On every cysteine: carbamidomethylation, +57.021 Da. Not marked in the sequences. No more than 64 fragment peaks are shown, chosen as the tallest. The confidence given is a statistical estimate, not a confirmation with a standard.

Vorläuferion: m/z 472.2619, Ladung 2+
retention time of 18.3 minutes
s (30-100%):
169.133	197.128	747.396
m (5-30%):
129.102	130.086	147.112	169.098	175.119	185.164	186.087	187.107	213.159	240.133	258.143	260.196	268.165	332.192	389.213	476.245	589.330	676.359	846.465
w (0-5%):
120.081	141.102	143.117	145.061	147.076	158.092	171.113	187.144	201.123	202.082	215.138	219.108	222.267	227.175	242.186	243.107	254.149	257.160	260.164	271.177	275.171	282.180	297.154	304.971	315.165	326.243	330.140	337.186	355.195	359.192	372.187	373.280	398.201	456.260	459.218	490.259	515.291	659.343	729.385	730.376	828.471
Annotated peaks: 129.102 (y1-H2O) | 130.086 (y1-NH3) | 143.117 (internal VA-CO) | 145.061 (internal SG) | 147.112 (y1) | 158.092 (internal GQ-CO) | 169.133 (a2) | 171.113 (internal VA) | 186.087 (internal GQ) | 197.128 (b2) | 201.123 (internal SL) | 202.082 (internal SGG) | 243.107 (internal GGQ) | 257.160 (y2-H2O) | 258.143 (y2-NH3) | 268.165 (b3) | 275.171 (y2) | 315.165 (y3-NH3) | 330.140 (internal SGGQ) | 332.192 (y3) | 337.186 (b4-H2O) | 355.195 (b4) | 359.192 (internal ASLS) | 372.187 (y4-NH3) | 389.213 (y4) | 459.218 (y5-NH3) | 476.245 (y5) | 589.330 (y6) | 676.359 (y7) | 729.385 (y8-H2O) | 730.376 (y8-NH3) | 747.396 (y8) | 846.465 (y9)
Peptide call: PVASLSGGQK
Reliability: high
Modifications: none
Chemical formula: C40H70N12O14
Error: -4.4 ppm
Explained intensity: 77%
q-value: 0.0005
Protein: ATP-binding cassette sub-family F member 3 (Abcf3, Q8K268)
Position in protein: 607-616
Residues the ladder does not order: none

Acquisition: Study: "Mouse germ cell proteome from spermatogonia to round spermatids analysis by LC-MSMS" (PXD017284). Taxon: Mus musculus. Sample details: material: male germ cells; fraction: fraction 4. The proteins had been digested by trypsin. For these measurements the instrument was Q Exactive HF and fragmentation was done by HCD.